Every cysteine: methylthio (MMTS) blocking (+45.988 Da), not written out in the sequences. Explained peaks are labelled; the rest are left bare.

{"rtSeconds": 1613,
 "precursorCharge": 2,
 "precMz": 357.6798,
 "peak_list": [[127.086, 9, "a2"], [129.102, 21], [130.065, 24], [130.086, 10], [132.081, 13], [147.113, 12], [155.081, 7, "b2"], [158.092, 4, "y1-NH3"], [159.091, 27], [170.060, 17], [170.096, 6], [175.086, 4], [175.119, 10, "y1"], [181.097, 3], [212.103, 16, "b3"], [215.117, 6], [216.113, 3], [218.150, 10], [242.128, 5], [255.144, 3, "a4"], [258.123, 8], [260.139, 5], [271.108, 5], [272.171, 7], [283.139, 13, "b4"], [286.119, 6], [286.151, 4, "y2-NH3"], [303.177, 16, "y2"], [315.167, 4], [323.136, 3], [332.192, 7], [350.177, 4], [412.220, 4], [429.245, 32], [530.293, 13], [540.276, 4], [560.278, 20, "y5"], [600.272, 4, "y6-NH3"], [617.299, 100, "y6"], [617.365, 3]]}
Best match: PGGAEQR - 0.99
Chemical formula: C28H47N11O11
Theoretical neutral mass: 713.3457 Da
Precursor mass error: -0.8 ppm
Precursor neutral mass: 713.345 Da
Termini: one end was not made by the enzyme
Stretches of unproven order: none

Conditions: Origin (species): Marchantia polymorpha. The protease used was trypsin. The instrument in this experiment was Orbitrap Exploris 480; ions were fragmented by HCD.